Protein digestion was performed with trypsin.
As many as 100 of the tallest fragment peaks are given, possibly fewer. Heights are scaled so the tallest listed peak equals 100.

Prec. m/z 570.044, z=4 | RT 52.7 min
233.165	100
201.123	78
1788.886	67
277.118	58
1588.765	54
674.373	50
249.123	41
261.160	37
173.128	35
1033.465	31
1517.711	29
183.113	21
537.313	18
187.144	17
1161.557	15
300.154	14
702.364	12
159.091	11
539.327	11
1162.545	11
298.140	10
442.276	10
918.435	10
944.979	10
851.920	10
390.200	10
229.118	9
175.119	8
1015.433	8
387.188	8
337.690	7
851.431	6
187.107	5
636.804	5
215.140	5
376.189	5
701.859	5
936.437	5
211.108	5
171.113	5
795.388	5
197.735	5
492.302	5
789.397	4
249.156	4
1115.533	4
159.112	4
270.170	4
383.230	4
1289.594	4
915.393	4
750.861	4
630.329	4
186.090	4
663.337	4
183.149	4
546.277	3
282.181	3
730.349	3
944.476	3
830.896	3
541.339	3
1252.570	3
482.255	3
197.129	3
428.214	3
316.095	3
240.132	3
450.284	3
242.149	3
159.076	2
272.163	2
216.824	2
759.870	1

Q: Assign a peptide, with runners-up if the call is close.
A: IFEVSLADLQKDEDHSFRK
Estimated confidence: 99%

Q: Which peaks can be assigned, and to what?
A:
  233.165 a2
  201.123 internal SL
  1788.886 y15
  277.118 internal FE
  1588.765 y13
  674.373 y5
  249.123 internal FE-CO
  261.160 b2
  173.128 internal SL-CO
  1033.465 y8
  1517.711 y12
  183.113 internal SL-H2O
  537.313 y4
  1161.557 y9
  300.154 internal LAD
  918.435 y7
  390.200 b3
  229.118 internal EV
  387.188 internal SLAD
  337.690 y5++
  851.431 y14++
  187.107 internal VS
  636.804 y10-NH3++
  701.859 y11++
  211.108 internal EV-H2O
  789.397 y6
  159.112 internal VS-CO
  750.861 y12-NH3++
  944.476 y16++
  428.214 internal ADLQ
  450.284 y3
  242.149 internal LQ

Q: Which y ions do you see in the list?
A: y3, y4, y5, y6, y7, y8, y9, y11, y12, y13, y14, y15 and y16.